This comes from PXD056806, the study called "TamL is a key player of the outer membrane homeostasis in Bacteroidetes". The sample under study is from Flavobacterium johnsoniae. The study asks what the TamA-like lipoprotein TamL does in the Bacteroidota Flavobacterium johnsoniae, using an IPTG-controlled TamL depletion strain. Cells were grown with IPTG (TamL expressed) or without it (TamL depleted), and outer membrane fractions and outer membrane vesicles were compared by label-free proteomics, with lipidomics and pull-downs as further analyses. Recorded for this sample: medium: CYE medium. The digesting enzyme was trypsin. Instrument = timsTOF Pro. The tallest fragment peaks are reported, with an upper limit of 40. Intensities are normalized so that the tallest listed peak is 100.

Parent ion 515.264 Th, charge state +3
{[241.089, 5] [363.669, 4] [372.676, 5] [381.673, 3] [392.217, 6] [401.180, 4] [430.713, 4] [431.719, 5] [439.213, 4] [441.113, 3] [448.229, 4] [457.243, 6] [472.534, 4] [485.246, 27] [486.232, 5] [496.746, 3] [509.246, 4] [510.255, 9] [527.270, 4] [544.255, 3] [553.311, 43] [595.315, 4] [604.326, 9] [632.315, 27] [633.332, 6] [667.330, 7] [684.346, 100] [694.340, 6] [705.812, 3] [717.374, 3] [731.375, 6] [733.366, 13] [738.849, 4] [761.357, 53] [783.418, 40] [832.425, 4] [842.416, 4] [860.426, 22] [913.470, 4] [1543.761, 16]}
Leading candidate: AREQFEVMSYKR
Confidence: good
Elemental formula: C67H106N20O20S; Calculated mass: 1542.7613 Da; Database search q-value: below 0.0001; Organism: Flavobacterium johnsoniae; Neutral mass: 1542.770 Da; Residues whose order the peaks leave open: A1-Q4, S9-R12
Assigned peaks: 553.311 y4, 684.346 y5, 783.418 y6, 392.217 y6(2+), 485.246 b4, 632.315 b5, 761.357 b6, 860.426 b7, 430.713 b7(2+), 667.330 y5-NH3, 842.416 b7-H2O, 733.366 a6, 832.425 a7, 1543.761 precursor